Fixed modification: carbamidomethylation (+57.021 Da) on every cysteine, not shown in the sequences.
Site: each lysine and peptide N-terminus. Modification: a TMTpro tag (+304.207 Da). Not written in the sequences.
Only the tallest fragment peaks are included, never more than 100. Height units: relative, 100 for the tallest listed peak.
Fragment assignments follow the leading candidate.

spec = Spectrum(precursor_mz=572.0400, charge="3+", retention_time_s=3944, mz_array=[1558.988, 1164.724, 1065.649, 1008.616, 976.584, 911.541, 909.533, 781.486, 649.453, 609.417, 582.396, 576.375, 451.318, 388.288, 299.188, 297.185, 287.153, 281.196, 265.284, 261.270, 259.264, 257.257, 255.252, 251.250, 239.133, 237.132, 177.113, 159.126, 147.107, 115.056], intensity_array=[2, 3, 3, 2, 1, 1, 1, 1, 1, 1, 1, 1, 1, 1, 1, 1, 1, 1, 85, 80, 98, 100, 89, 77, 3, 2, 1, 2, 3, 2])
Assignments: y1 at 451.318, y3 at 649.453, b5 at 1065.649, b6 at 1164.724
Best hit: KAGAEVVK 90%
Modified residues: only the fixed ones | Share of listed intensity explained: 2% | Cleavages seen: 3 of 7

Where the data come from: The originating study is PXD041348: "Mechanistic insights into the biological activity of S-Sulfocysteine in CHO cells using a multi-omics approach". This sample is of Cricetulus griseus origin. Sample conditions: run type: fraction series; strain: CHO-K1 GS; material: cells; extract: tryptic peptides, high pH reversed-phase fraction; fraction: fraction 3. The sample was digested using trypsin. Spectrometer: timsTOF Pro.